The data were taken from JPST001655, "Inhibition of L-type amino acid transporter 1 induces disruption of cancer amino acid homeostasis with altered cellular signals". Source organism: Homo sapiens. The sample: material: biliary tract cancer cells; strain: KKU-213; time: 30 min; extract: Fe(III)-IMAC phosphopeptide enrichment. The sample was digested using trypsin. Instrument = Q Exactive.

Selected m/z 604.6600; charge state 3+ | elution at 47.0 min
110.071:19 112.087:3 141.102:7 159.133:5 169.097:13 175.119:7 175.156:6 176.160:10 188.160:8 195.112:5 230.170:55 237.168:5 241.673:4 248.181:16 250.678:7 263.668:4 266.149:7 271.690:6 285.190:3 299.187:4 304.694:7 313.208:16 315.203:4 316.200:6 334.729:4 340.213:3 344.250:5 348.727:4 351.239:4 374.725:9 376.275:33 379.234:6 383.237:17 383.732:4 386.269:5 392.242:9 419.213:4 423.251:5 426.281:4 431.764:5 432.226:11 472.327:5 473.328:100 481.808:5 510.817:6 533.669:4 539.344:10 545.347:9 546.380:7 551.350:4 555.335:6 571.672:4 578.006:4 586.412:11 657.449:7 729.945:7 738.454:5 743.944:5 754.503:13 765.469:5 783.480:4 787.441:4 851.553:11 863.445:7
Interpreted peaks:
y1 +K(tmt)	376.275
y2 +P	473.328
y2++	237.168
y3 +L	586.412
y4 +A	657.449
y5 +P	754.503
y6 +P	851.553
y6++	426.281
b1 +(tmt)-R	386.269
b2++ +R	271.690
b3-H3PO4++	313.208
b4-H3PO4++	348.727
b5-H3PO4	863.445
b5-H3PO4++	432.226
internal PPA	266.149
internal PPAL	379.234
Imm-R-NH3	112.087
intact tag	230.170
Putative peptide: (tmt)-RRT(ph)AS(ph)PPALPK(tmt)
Reliability: 0.99
Calculated mass: 1810.9626 Da | Error: -2.4 ppm | Intensity explained: 50% | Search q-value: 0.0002 | Protein match: PR domain zinc finger protein 2 (PRDM2, Q13029) | Organism: Homo sapiens | Measured neutral mass: 1810.958 Da | Order not shown by the fragments: T3-S5